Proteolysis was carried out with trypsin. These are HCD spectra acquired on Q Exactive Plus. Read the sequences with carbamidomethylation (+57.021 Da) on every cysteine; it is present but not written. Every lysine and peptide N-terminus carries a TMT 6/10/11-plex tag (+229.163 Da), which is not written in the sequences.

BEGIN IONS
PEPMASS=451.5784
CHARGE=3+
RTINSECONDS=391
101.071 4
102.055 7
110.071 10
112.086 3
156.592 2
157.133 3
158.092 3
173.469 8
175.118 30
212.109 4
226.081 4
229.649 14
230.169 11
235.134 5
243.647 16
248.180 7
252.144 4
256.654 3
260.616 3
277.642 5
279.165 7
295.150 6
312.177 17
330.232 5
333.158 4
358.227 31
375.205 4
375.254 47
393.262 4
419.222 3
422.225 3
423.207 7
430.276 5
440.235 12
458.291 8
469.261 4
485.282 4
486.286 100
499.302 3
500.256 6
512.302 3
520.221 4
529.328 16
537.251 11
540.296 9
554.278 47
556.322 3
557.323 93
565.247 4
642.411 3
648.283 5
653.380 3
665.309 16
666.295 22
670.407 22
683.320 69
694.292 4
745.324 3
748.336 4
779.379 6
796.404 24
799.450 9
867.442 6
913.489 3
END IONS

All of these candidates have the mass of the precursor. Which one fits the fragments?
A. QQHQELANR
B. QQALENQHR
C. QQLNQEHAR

Option B: QQALENQHR. Per candidate, the matched b and y ions number 5 for A, 15 for B and 4 for C.

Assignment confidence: 99%
Annotation:
mz,ion
175.118,y(1)
312.177,y(2)
156.592,y(2)++
440.235,y(3)
554.278,y(4)
277.642,y(4)++
683.320,y(5)
796.404,y(6)
867.442,y(7)
358.227,b(1)
486.286,b(2)
557.323,b(3)
670.407,b(4)
799.450,b(5)
913.489,b(6)
158.092,y(1)-NH3
295.150,y(2)-NH3
422.225,y(3)-H2O
423.207,y(3)-NH3
212.109,y(3)-NH3++
537.251,y(4)-NH3
665.309,y(5)-H2O
666.295,y(5)-NH3
333.158,y(5)-H2O++
779.379,y(6)-NH3
469.261,b(2)-NH3
540.296,b(3)-NH3
653.380,b(4)-NH3
330.232,a(1)
458.291,a(2)
529.328,a(3)
642.411,a(4)
101.071,immonium Q
102.055,immonium E
110.071,immonium H
112.086,immonium R-NH3
230.169,intact tag